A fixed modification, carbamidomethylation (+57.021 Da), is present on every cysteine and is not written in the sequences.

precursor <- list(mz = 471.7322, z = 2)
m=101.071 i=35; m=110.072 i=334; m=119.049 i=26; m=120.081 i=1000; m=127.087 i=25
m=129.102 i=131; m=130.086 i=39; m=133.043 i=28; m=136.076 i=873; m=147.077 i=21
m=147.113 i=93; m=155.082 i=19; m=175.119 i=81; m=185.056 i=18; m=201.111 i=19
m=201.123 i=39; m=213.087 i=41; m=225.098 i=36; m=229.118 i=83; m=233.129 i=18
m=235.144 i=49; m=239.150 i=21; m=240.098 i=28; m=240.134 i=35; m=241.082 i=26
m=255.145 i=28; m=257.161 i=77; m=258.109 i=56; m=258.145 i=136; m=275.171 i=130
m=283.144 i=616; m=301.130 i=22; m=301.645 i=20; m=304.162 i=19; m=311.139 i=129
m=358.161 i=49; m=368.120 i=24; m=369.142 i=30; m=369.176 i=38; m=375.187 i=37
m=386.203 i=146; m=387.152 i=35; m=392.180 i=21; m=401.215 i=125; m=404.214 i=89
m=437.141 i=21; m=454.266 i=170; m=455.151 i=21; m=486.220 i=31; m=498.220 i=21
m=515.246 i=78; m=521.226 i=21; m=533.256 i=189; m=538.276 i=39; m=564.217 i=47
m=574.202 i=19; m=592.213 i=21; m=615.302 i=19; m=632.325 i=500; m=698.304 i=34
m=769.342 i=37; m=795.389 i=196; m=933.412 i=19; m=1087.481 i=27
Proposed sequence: FYVEEQK, 0.99
Chemical formula: C44H63N9O14
Monoisotopic mass: 941.4494 Da
Precursor mass error: +0.4 ppm
Bonds covered: 6 of 6
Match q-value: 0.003
Identified fragments:
m=101.071 i=35 = imm. Q; m=110.072 i=334 = none; m=119.049 i=26 = none; m=120.081 i=1000 = imm. F; m=127.087 i=25 = none
m=129.102 i=131 = y1-H2O; m=130.086 i=39 = y1-NH3; m=133.043 i=28 = none; m=136.076 i=873 = imm. Y; m=147.077 i=21 = none
m=147.113 i=93 = y1; m=155.082 i=19 = none; m=175.119 i=81 = none; m=185.056 i=18 = none; m=201.111 i=19 = none
m=201.123 i=39 = internal VE-CO; m=213.087 i=41 = none; m=225.098 i=36 = none; m=229.118 i=83 = internal VE; m=233.129 i=18 = none
m=235.144 i=49 = none; m=239.150 i=21 = none; m=240.098 i=28 = internal EQ-H2O; m=240.134 i=35 = none; m=241.082 i=26 = none
m=255.145 i=28 = none; m=257.161 i=77 = y2-H2O; m=258.109 i=56 = internal EQ; m=258.145 i=136 = y2-NH3; m=275.171 i=130 = y2
m=283.144 i=616 = a2; m=301.130 i=22 = none; m=301.645 i=20 = none; m=304.162 i=19 = none; m=311.139 i=129 = b2
m=358.161 i=49 = internal VEE; m=368.120 i=24 = none; m=369.142 i=30 = internal EEQ-H2O; m=369.176 i=38 = none; m=375.187 i=37 = none
m=386.203 i=146 = y3-H2O; m=387.152 i=35 = internal EEQ; m=392.180 i=21 = internal YVE; m=401.215 i=125 = none; m=404.214 i=89 = y3
m=437.141 i=21 = none; m=454.266 i=170 = none; m=455.151 i=21 = none; m=486.220 i=31 = internal VEEQ; m=498.220 i=21 = none
m=515.246 i=78 = y4-H2O; m=521.226 i=21 = internal YVEE; m=533.256 i=189 = y4; m=538.276 i=39 = none; m=564.217 i=47 = none
m=574.202 i=19 = none; m=592.213 i=21 = none; m=615.302 i=19 = y5-NH3; m=632.325 i=500 = y5; m=698.304 i=34 = none
m=769.342 i=37 = none; m=795.389 i=196 = y6; m=933.412 i=19 = none; m=1087.481 i=27 = none

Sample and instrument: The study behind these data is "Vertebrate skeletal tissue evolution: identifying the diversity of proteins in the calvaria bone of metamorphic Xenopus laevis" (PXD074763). Sample from Xenopus laevis. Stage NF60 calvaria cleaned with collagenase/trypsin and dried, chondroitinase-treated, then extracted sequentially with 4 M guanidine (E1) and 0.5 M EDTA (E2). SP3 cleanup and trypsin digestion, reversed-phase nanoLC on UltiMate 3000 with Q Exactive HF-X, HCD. Experimental condition: material: calvaria bone (frontoparietal); time: stage NF60 (metamorphic tadpole). Peptides were generated by digestion with trypsin. The experiment used Q Exactive HF-X as its mass spectrometer. Note that fragments of known charge are reported as if singly charged.